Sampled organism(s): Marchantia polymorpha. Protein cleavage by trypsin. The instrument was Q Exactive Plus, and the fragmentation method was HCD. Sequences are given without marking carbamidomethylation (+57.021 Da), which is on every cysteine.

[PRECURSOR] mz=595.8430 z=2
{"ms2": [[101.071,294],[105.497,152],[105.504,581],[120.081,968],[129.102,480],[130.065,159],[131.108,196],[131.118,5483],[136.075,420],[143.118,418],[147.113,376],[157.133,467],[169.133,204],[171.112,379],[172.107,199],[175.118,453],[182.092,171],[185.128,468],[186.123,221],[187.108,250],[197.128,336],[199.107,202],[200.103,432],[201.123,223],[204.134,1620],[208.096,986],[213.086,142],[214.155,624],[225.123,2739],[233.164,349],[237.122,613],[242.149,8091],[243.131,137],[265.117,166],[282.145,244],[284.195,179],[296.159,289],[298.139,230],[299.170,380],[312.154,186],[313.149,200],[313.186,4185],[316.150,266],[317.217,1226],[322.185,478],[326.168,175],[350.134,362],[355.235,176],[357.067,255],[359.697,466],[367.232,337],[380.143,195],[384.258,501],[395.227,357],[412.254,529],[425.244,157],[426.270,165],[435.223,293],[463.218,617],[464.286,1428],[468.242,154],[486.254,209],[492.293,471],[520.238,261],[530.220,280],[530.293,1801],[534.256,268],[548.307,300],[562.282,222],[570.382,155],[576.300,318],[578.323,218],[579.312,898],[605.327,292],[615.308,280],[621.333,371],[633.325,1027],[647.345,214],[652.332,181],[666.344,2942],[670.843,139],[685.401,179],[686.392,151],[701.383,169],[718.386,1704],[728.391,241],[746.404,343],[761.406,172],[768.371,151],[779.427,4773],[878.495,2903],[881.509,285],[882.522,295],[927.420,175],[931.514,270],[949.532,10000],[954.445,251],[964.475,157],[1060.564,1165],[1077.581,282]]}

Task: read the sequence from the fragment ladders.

Precursor m/z = 595.8430, charge = 2+, neutral mass = 1189.671 Da.

y fragments, read from the C-terminus, starting with one water and one proton (19.018):
y1 147.113: +128.095 = K
y2 204.134: +57.021 = G
y3 317.217: +113.083 = L/I
y4 464.286: +147.069 = F
y5 579.312: +115.026 = D
y6 666.344: +87.032 = S
y7 779.427: +113.083 = L/I
y8 878.495: +99.068 = V
y9 949.532: +71.037 = A
y10 1077.581: +128.049 = Q
Remaining mass between the last y ion and MH+: 113.10 = L/I

Starting from a proton (1.007), the b series reads from the N-terminus:
b2 242.149: +241.142 = possibly L/I + Q
b3 313.186: +71.037 = A
b4 412.254: +99.068 = V

LQAVLSDFLGK, calculated mass 1189.671 Da, is the peptide that was matched. Caveat: nothing in these steps tells L from I.

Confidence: near certain, 99%
Peaks accounted for:
mz,ion
949.532,y9
242.149,b2
779.427,y7
313.186,b3
666.344,y6
878.495,y8
225.123,b2-NH3
530.293,y10-H2O^2+
204.134,y2
464.286,y4
317.217,y3
1060.564,y10-NH3
120.081,imm(F)
579.312,y5
214.155,a2
463.218,internal LSDF
412.254,b4
384.258,a4
129.102,y1-H2O
200.103,internal QA
143.118,internal AV-CO
299.170,internal QAV
171.112,internal AV
147.113,y1
350.134,internal SDF
395.227,b4-NH3
101.071,imm(Q)
296.159,b3-NH3
1077.581,y10
931.514,y9-H2O
316.150,internal LSD
187.108,y2-NH3
298.139,internal LSD-H2O
201.123,internal LS
562.282,y5-NH3
186.123,y2-H2O
172.107,internal QA-CO
284.195,internal AVL